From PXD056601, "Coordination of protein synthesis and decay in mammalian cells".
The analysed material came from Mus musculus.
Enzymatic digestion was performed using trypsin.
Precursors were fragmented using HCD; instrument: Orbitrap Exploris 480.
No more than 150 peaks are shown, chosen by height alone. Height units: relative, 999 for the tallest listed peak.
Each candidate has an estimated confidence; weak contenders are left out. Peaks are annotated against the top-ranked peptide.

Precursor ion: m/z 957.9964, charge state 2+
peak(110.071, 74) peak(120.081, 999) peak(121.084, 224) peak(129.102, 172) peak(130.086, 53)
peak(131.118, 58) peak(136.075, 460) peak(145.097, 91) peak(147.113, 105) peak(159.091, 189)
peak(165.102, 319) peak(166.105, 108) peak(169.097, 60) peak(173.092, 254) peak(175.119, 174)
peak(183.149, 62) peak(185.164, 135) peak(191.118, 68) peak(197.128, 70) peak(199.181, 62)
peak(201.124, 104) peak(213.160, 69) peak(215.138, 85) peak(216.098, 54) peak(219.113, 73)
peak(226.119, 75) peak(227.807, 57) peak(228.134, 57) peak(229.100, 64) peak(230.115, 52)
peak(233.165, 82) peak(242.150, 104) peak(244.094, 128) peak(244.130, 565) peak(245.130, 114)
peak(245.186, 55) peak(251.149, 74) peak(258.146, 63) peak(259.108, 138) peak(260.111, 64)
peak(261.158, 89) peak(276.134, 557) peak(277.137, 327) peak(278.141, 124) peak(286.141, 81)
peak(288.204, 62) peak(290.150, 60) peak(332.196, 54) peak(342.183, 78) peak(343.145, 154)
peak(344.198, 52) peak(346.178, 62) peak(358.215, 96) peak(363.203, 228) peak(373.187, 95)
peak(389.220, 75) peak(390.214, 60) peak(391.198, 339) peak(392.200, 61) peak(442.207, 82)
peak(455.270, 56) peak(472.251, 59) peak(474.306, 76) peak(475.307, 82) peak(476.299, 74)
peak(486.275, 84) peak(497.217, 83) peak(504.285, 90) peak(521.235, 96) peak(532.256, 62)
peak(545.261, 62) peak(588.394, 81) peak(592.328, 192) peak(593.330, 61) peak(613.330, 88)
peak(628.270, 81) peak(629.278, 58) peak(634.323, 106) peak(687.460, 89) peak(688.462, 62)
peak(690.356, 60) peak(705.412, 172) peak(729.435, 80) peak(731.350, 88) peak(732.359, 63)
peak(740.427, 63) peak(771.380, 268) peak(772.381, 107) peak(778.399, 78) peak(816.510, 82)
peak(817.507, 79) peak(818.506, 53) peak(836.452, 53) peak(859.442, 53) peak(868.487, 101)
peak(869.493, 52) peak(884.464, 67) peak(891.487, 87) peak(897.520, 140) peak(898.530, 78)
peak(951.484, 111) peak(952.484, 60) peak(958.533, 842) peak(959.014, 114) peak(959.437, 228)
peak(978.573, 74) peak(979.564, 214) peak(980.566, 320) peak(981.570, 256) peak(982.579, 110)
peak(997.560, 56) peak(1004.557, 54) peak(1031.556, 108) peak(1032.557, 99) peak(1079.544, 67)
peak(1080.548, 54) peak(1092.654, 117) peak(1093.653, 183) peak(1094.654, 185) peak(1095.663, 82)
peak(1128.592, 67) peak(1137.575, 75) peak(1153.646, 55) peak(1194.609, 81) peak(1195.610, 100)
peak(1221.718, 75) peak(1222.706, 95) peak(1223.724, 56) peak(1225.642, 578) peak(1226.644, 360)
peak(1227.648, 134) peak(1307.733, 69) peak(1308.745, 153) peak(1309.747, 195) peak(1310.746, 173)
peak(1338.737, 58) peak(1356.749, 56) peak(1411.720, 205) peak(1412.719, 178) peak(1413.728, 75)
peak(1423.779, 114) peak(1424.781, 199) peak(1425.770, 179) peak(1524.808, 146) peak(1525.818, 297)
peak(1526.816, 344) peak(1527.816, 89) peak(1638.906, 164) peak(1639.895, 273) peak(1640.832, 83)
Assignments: imm H 110.071; imm F 120.081; imm F isotope 121.084; y1-H2O 129.102; y1-NH3 130.086; a2 145.097; y1 147.113; imm W 159.091; b2 173.092; b3-H2O 226.119; b3 244.130; y2-NH3 258.146; int(AAF) 290.150; int(AFI) 332.196; int(PML) 342.183; int(MLI) 358.215; a4 363.203; b4-H2O 373.187; b4 391.198; b4 isotope 392.200; int(PMLI) 455.270; b5-H2O 486.275; int(HIMD) 497.217; b5 504.285; y4 521.235; int(PMLIH) 592.328; int(PMLIH) isotope 593.330; y10++ 613.330; y5 634.323; b6 690.356; int(PMLIHI) 705.412; y6 771.380; y6 isotope 772.381; y7 884.464; y8 997.560; y9 1128.592; y10 1225.642; y10 isotope 1226.644; y10 2nd isotope 1227.648; y11 1411.720; y11 isotope 1412.719; y11 2nd isotope 1413.728; y12 1524.808; b13 1525.818; b13 isotope 1526.816; b13 2nd isotope 1527.816; b14 1640.832
Plausible peptides:
  TAAFIWPMLIHIMDQK	99%
Modified residues: none; Calculated mass: 1913.9896 Da; Error: -5.9 ppm; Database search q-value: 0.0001; Protein match: ATP-dependent RNA helicase DDX42 (Ddx42, Q810A7); Position in protein: 304-319; Taxon: Mus musculus; Measured neutral mass: 1913.978 Da